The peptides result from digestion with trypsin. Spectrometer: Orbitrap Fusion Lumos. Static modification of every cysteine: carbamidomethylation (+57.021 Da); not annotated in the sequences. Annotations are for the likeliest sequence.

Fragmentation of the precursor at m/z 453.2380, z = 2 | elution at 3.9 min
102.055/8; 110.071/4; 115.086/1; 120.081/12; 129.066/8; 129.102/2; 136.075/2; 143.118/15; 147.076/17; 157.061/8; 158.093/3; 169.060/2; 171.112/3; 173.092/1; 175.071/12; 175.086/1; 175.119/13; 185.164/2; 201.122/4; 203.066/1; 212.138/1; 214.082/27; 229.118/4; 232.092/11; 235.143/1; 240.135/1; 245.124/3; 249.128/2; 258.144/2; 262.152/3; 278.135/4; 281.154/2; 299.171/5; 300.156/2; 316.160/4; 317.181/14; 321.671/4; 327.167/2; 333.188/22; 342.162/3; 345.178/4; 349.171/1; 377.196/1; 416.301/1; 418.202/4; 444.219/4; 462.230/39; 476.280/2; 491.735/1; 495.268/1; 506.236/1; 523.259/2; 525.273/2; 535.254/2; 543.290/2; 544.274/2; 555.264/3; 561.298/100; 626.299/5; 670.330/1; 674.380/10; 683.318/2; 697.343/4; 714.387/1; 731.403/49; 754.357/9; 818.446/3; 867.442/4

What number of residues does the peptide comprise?
Peptide length = 9 residues.

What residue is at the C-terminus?
Arginine [R].

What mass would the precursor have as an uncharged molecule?
Neutral mass: 904.461 Da; formula: (m/z − 1.00728) × 2.

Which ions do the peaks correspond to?
175.119 -> y1 +R, 262.152 -> y2 +S, 333.188 -> y3 +A, 462.230 -> y4 +E, 561.298 -> y5 +V, 281.154 -> y5^2+, 674.380 -> y6 +I, 731.403 -> y7 +G, 175.071 -> b2 +SS, 232.092 -> b3 +G, 345.178 -> b4 +I, 158.093 -> y1-NH3, 245.124 -> y2-NH3, 316.160 -> y3-NH3, 444.219 -> y4-H2O, 543.290 -> y5-H2O, 544.274 -> y5-NH3, 157.061 -> b2-H2O, 214.082 -> b3-H2O, 327.167 -> b4-H2O, 147.076 -> a2, 317.181 -> a4, 143.118 -> int. GI-CO, 171.112 -> int. GI, 201.122 -> int. VE-CO, 229.118 -> int. VE, 240.135 -> int. SGI-H2O, 258.144 -> int. SGI, 300.156 -> int. VEA, 102.055 -> imm. E

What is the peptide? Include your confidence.
SSGIVEASR
Confidence: 0.99

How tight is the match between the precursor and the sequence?
Since the calculated m/z is 453.2380, the error works out to 0.0 ppm.